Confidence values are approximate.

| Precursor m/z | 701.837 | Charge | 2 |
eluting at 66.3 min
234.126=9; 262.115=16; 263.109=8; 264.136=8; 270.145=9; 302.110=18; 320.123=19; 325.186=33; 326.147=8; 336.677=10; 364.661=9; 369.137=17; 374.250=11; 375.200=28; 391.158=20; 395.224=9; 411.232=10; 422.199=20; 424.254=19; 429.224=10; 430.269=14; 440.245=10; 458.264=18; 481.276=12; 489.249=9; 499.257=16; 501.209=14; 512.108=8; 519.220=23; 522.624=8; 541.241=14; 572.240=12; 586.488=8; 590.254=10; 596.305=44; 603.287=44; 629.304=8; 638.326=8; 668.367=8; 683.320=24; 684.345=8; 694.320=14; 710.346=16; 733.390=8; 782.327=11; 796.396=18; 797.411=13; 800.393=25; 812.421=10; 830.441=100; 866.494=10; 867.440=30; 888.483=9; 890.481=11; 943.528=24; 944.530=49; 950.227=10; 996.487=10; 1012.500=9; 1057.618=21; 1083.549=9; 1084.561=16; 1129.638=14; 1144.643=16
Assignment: NFINNPLAQADW
Probability correct: 0.99
PTMs: none
Backbone bonds with an ion: 8 of 11
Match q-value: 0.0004
Precursor neutral mass: 1401.659 Da
Specificity: one end was not made by the enzyme
Peak identities:
* 234.126 = a2
* 262.115 = b2
* 302.110 = y2-H2O
* 320.123 = y2
* 325.186 = int(NPL)
* 326.147 = int(NNP)
* 375.200 = b3
* 391.158 = y3
* 481.276 = int(PLAQA)
* 489.249 = b4
* 501.209 = y4-H2O
* 519.220 = y4
* 572.240 = y5-H2O
* 590.254 = y5
* 596.305 = int(PLAQAD)
* 603.287 = b5
* 683.320 = b6-NH3
* 796.396 = b7-NH3
* 800.393 = y7
* 867.440 = b8-NH3
* 1083.549 = b10

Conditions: The analysed material came from Homo sapiens. Conditions of this sample: strain: FreeStyle 293-F; material: cells; treatment: glucagon (1-29); dose: 1 µM; time: 10 min. Protease used: trypsin.